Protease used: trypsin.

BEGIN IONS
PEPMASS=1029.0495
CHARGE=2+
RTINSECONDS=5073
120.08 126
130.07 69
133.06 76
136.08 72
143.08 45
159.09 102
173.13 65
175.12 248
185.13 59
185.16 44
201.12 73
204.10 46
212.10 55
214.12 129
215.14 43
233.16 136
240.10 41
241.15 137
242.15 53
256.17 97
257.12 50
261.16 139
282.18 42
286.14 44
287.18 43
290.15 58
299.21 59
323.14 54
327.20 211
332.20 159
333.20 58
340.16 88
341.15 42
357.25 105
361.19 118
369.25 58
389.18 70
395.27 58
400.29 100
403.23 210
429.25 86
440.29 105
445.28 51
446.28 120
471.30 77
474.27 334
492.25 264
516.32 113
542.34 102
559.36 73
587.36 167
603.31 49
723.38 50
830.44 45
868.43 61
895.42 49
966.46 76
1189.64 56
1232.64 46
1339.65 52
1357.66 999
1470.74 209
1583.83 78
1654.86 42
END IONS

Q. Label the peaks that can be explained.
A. 175.12 is y1 +R | 290.15 is y2 +D | 603.31 is y5 +AEL | 830.44 is y7 +QV | 1357.66 is y12 | 1470.74 is y13 +L | 1583.83 is y14 +L | 261.16 is b2 +FI | 332.20 is b3 +A | 403.23 is b4 +A | 474.27 is b5 +A | 587.36 is b6 +L | 1654.86 is b16 | 1339.65 is y12-H2O | 233.16 is a2 | 446.28 is a5 | 559.36 is a6 | 143.08 is int. AA | 185.13 is int. IA | 214.12 is int. AAA | 256.17 is int. IAA | 327.20 is int. IAAA | 369.25 is int. AALL | 395.27 is int. ALLP | 120.08 is Imm-F

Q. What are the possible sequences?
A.
1. FIAAALLPTEAEQVAELDR | 99%